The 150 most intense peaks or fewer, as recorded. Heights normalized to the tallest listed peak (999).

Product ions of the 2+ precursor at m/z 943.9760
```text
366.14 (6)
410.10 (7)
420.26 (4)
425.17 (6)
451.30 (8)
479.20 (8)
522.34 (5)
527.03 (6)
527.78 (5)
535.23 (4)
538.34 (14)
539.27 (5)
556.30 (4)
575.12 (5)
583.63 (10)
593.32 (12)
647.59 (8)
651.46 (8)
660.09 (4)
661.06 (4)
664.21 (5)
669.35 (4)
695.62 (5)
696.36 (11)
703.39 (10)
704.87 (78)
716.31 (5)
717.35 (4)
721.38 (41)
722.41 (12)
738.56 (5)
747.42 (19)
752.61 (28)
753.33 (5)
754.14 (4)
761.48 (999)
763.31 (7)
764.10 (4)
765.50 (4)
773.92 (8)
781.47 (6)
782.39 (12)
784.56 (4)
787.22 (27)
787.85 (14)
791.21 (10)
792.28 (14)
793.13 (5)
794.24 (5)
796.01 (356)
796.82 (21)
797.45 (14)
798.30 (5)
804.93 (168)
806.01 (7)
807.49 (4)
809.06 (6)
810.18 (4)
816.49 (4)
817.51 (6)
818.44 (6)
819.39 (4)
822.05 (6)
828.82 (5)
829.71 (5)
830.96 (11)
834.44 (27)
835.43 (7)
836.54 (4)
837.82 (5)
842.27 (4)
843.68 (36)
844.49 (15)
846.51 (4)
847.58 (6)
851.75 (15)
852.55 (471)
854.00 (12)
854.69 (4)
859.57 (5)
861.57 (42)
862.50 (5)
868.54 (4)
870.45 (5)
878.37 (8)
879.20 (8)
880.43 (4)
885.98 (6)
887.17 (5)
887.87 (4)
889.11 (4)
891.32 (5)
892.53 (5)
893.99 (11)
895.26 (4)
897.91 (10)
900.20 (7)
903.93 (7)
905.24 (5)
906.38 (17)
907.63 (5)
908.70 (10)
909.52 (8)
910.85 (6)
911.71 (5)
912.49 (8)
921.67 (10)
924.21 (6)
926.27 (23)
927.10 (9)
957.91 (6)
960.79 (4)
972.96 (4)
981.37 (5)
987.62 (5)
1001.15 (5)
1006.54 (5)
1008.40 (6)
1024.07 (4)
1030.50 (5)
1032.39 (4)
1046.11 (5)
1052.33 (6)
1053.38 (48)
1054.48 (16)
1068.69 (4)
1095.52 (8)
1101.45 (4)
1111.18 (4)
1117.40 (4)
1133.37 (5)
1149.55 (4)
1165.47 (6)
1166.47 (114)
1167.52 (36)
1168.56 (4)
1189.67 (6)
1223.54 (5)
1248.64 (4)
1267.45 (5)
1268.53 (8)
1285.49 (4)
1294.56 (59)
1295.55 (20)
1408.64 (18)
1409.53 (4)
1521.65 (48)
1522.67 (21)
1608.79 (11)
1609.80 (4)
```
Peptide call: [TMTpro]-DDEQNFIQNLSLF 90%
Modifications: a TMTpro tag on the N-terminus | Molecular formula: C78[13C]7H128N18[15N]2O28 | Mass error: -0.4 ppm | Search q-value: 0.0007 | Precursor neutral mass: 1885.937 Da | Order not shown by the fragments: D1-F6, N9-L10, L12-F13
Ion assignments:
m/z 721.38: y6
m/z 834.44: y7
m/z 1053.38: b6
m/z 1166.47: b7
m/z 1294.56: b8
m/z 1521.65: b10
m/z 804.93: b11²⁺
m/z 722.41: y6 13C
m/z 835.43: y7 13C
m/z 1054.48: b6 13C
m/z 1167.52: b7 13C
m/z 1295.55: b8 13C
m/z 1522.67: b10 13C

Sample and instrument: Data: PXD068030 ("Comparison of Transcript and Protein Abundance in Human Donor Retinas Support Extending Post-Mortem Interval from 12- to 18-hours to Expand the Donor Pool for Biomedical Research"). Sampled organism(s): Homo sapiens. The peptides come from proteins digested with trypsin. Which instrument and fragmentation? Orbitrap Eclipse and CID. Expect fragment mass errors of up to 0.5 m/z.